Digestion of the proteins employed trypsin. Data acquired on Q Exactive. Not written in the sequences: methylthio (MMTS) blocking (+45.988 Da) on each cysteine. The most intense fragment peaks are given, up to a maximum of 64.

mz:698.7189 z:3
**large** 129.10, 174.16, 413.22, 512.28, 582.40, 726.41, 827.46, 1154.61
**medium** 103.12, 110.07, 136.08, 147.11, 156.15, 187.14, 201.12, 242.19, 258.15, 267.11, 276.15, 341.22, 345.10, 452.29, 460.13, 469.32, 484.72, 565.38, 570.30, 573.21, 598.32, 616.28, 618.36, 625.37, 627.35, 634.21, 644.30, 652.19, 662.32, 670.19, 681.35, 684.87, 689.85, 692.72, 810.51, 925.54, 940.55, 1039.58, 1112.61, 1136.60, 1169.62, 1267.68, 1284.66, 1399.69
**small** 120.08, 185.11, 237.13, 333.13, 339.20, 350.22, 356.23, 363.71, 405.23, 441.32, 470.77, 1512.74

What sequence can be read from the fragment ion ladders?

Neutral precursor mass: 2093.135 Da, from m/z 698.7189 at charge 3+.

Starting from water plus a proton (19.018), the y series reads from the C-terminus:
y1 147.11: +128.09 = K
y2 276.15: +129.04 = E
y3 413.22: +137.07 = H
y4 512.28: +99.06 = V
y5 625.37: +113.09 = L/I
y6 726.41: +101.04 = T
y7 827.46: +101.05 = T
y8 940.55: +113.09 = L/I
y10 1112.61: +172.06 = a gap consistent with D + G
y11 1169.62: +57.01 = G
y12 1284.66: +115.04 = D
Remainder from the last y ion to MH+: 809.48 = residues left unassigned

b ions in order from the N-terminus, measured from a proton (1.007):
b2 242.19: +241.18 = a gap consistent with K + L/I
b3 356.23: +114.04 = N
b4 469.32: +113.09 = L/I
b5 582.40: +113.08 = L/I
b7 810.51: +228.11 = a gap consistent with D + L/I, or E + V, or M + P
b8 925.54: +115.03 = D
b? 1039.58: +114.04 = tentatively N, or G + G
b? 1154.61: +115.03 = D
b? 1267.68: +113.07 = L/I

Given the precursor mass, the b ion at 1039.58 and the y ion at 1112.61 break bonds that are 57.04 apart: G

Result: [241.18]NLL[228.11]DGGDLTTLVHEK, incomplete where a mass is shown. Each L may be isoleucine.

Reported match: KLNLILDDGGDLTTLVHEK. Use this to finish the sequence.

241.18 = KL (calculated 241.179)
228.11 = LD (calculated 228.111)
The whole peptide comes to 2093.137 Da, against 2093.135 measured.

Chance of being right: 0.99
Ion assignments: y1 (147.11); y2 (276.15); y3 (413.22); y4 (512.28); y5 (625.37); y6 (726.41); y6(2+) (363.71); y7 (827.46); y8 (940.55); y8(2+) (470.77); y10 (1112.61); y11 (1169.62); y12 (1284.66); y14 (1512.74); b2 (242.19); b3 (356.23); b4 (469.32); b5 (582.40); b7 (810.51); b8 (925.54); b10 (1039.58); b11 (1154.61); b12 (1267.68); b13(2+) (684.87); y1-H2O (129.10); y2-H2O (258.15); y7-H2O(2+) (405.23); b3-NH3 (339.20); b4-NH3 (452.29); b5-NH3 (565.38); b11-H2O (1136.60); a4 (441.32); parent-H2O(3+) (692.72); internal VH (237.13); internal HE (267.11); internal LNL (341.22); internal DDGG (345.10); internal LVH (350.22); Imm-H (110.07)